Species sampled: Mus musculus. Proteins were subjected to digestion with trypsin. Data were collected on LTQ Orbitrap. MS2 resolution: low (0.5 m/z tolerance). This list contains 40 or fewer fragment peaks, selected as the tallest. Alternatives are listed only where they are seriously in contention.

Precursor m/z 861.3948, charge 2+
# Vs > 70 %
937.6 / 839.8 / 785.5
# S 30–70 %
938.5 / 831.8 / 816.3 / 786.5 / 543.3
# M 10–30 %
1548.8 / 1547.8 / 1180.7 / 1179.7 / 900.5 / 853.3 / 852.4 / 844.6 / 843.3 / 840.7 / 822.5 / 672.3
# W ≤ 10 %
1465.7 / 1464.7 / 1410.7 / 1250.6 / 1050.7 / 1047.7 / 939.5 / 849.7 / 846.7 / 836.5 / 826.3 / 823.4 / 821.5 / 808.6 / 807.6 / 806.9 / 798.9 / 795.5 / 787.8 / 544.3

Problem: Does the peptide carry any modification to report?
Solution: Yes. On the peptide: carbamidomethylation on C5 and carbamidomethylation on C12.

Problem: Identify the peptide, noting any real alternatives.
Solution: TRASC[Carbamidomethyl]VFDIEAC[Carbamidomethyl]HR - secure, 99%

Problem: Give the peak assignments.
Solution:
- 543.3: y4
- 672.3: y5
- 785.5: y6
- 900.5: y7
- 1047.7: y8
- 1464.7: y12
- 822.5: b7
- 937.6: b8
- 1050.7: b9
- 1179.7: b10
- 1250.6: b11
- 1410.7: b12
- 1547.8: b13
- 852.4: prec-H2O++
- 544.3: y4 13C
- 786.5: y6 13C
- 823.4: b7 13C
- 938.5: b8 13C
- 1180.7: b10 13C
- 1465.7: y12 13C
- 1548.8: b13 13C

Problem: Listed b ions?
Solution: b7, b8, b9, b10, b11, b12 and b13.

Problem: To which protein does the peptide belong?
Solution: PDZ domain-containing protein 8 (Pdzd8, B9EJ80), residues 689 to 702.